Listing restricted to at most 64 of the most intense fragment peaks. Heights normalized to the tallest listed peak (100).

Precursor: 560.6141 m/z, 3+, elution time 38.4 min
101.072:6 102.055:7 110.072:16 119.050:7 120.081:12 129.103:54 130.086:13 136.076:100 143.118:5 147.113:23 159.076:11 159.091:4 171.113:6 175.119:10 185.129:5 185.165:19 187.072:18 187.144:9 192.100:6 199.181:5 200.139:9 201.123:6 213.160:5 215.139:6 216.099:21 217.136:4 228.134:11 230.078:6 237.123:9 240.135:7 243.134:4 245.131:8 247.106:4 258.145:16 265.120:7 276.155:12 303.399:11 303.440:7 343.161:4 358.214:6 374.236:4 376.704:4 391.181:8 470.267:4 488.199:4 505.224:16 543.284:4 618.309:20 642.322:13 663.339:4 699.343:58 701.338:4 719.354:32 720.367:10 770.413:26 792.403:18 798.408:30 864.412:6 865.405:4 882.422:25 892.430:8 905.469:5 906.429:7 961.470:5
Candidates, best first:
  LRAEGDGVYTLNDEK | 99%
Chemical formula: C71H114N20O27
Monoisotopic mass: 1678.8162 Da
Matched intensity: 70%
Backbone bonds with an ion: 10 of 14
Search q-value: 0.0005
Protein match: Haptoglobin (Hp, Q61646)
Species: Mus musculus
Precursor neutral mass: 1678.820 Da
Identified fragments:
ion	m/z
immonium Y	136.076
b(7)	699.343
y(1)-H2O	129.103
y(6)	719.354
b(8)	798.408
a(8)	770.413
y(7)	882.422
y(1)	147.113
y(5)	618.309
internal EG	187.072
y(4)	505.224
y(2)-H2O	258.145
y(1)-NH3	130.086
b(6)	642.322
y(2)	276.155
internal EG-CO	159.076
internal LN	228.134
internal YT-CO	237.123
internal TL-CO	187.144
internal LN-CO	200.139
y(3)	391.181
immonium E	102.055
internal YT	265.120
y(7)-H2O	864.412
internal ND	230.078
internal TL	215.139
b(9)	961.470
y(7)-NH3	865.405
b(4)	470.267
internal YT-H2O	247.106
y(6)-H2O	701.338
internal LND	343.161
y(4)-NH3	488.199

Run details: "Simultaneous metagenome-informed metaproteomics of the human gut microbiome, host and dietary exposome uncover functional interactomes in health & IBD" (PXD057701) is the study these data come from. Organisms in this study: Homo sapiens and Mus musculus. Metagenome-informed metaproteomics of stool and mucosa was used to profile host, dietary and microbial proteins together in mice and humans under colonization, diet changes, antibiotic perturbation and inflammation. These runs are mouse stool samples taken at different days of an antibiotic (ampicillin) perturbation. Protease for the digest: trypsin. Tandem mass spectra were obtained by HCD.